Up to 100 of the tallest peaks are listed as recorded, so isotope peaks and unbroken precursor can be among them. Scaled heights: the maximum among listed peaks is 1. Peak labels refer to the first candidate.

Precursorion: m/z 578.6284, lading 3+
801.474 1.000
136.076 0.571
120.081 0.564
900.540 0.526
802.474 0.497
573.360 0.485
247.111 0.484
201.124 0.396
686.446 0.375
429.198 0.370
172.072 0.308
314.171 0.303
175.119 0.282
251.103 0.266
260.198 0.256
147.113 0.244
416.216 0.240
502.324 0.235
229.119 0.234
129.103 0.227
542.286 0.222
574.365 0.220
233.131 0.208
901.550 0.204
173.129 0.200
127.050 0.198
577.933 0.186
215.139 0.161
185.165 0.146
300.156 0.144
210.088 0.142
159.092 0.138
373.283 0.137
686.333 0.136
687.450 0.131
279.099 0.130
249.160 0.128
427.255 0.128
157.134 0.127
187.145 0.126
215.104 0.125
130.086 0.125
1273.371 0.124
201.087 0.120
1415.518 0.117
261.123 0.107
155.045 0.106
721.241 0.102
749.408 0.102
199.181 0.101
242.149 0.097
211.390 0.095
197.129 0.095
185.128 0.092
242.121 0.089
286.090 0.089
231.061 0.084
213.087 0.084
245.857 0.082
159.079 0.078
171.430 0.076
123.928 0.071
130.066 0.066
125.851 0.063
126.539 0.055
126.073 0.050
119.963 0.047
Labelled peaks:
147.113,y1 +K
260.198,y2 +L
373.283,y3 +L
187.145,y3^2
502.324,y4 +E
573.360,y5 +A
686.446,y6 +L
801.474,y7 +D
900.540,y8 +V
172.072,b2 +GN
721.241,b7
129.103,y1-H2O
130.086,y1-NH3
155.045,b2-NH3
286.090,b3-NH3
300.156,internal DLA
314.171,internal LAE
427.255,internal LAEL
429.198,internal DLAE
574.365,y5 M+1
687.450,y6 M+1
802.474,y7 M+1
901.550,y8 M+1
Best candidate: GNMDDTSLVDLAELLK
Confidence: 99%
Mods: none | Calculated mass: 1732.8553 Da | Cleavages seen: 10 of 15

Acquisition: Peptides were produced with trypsin as the protease. How were the ions fragmented? By HCD.